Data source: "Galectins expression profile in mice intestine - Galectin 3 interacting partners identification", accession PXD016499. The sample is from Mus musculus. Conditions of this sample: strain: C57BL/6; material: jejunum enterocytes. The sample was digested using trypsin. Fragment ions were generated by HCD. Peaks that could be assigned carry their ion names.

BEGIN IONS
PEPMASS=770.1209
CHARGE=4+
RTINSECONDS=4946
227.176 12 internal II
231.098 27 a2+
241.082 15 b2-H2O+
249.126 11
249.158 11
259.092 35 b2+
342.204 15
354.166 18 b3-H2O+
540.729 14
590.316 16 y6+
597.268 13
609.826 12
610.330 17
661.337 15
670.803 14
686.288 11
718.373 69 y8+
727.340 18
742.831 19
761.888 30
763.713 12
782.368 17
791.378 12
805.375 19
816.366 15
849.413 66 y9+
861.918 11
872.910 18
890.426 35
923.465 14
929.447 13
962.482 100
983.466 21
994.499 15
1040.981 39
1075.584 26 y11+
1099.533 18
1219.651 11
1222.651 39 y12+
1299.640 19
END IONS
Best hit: EELYQGDAFHQADTHIFIIMGASGDLAK
Certainty: 90%
Formula: C137H205N35O44S
Calculated mass: 3076.4600 Da